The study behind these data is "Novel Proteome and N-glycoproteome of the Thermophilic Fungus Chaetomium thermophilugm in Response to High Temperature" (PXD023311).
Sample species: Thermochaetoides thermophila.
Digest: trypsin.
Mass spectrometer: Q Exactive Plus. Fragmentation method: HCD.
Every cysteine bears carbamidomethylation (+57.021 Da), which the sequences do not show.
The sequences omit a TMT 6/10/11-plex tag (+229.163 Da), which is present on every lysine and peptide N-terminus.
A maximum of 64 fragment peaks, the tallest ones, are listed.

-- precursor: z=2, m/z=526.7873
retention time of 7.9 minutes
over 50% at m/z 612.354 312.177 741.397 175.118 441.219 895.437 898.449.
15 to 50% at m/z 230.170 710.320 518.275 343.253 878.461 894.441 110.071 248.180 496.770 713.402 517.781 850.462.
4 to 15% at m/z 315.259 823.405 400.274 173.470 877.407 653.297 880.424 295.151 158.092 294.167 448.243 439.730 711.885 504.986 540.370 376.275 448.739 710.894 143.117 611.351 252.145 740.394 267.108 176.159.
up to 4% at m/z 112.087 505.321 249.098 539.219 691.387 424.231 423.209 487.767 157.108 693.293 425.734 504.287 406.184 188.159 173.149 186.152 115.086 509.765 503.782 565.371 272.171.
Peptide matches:
1. LGPDEHR | high
Mods: only the fixed ones | Molecular formula: C42[13C]4H74N13[15N]O14 | Intensity explained: 69% | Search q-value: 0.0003 | From protein: Uncharacterized protein (CTHT_0054070, G0SBM1) | Position in protein: 531-537
Peak assignments: 612.354 b_4; 312.177 y_2; 741.397 b_5; 175.118 y_1; 441.219 y_3; 230.170 whole tag; 710.320 y_6; 518.275 prec-NH3^2; 343.253 b_1; 878.461 b_6; 110.071 imm. H; 713.402 a_5; 517.781 prec-H2O^2; 850.462 a_6; 315.259 a_1; 400.274 b_2; 653.297 y_5; 295.151 y_2-NH3; 158.092 y_1-NH3; 294.167 y_2-H2O; 439.730 b_6^2; 267.108 EH internal; 112.087 imm. R-NH3; 249.098 EH-H2O internal; 539.219 y_4-NH3; 423.209 y_3-H2O; 157.108 y_1-H2O; 693.293 y_6-NH3